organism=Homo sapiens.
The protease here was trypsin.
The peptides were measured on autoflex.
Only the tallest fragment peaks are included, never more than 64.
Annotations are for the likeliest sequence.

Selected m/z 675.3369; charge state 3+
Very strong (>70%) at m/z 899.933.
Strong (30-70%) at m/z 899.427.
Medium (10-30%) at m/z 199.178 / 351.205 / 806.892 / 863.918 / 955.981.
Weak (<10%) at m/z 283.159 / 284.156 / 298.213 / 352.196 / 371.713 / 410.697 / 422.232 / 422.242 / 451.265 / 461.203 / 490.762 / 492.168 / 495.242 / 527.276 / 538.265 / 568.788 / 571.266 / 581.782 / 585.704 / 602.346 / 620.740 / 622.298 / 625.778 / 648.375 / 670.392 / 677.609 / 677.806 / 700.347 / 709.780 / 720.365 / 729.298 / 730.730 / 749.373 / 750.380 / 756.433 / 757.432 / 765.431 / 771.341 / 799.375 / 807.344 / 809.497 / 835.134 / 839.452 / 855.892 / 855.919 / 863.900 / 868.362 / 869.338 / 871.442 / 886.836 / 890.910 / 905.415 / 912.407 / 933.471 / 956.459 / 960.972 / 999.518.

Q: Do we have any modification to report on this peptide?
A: No modifications to list.

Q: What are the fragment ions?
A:
y3: 351.205
y4: 422.242
y7: 765.431
y9: 999.518
y10^2: 568.788
y13^2: 749.373
y14^2: 806.892
y15^2: 863.918
y16^2: 899.427
y17^2: 955.981
b3: 298.213
b5: 527.276
y16-NH3^2: 890.910
a2: 199.178
y16^2 M+1: 899.933

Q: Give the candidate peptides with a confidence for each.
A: LLANDVDFHSFPFVAFGK
P(correct): 0.99